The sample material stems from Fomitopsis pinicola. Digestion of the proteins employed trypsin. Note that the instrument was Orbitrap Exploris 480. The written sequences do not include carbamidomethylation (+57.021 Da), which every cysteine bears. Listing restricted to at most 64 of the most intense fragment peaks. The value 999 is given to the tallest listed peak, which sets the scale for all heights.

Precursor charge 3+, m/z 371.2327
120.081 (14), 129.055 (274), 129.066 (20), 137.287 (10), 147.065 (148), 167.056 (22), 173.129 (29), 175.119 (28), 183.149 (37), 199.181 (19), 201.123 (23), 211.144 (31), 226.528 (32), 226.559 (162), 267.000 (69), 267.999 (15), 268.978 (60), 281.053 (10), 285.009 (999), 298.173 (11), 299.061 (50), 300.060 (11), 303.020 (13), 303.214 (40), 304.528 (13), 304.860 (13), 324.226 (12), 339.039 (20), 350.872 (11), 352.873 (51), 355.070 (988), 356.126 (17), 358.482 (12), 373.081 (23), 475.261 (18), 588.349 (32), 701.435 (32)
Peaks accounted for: 303.214 y2, 588.349 y5, 701.435 y6, 173.129 a2, 175.119 y1, 201.123 b2, 475.261 y4, 304.860 y8^3 isotope, 304.528 y8^3, 298.173 b3
Match: LSPLLLGDKR 90%
Mods: none; Elemental formula: C50H90N14O14; Calculated mass: 1110.6761 Da; Mass error: +0.2 ppm; Explained intensity: 7%; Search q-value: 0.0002; From protein: Creatinase/aminopeptidase (FOMPIDRAFT_1025722, S8DQN6)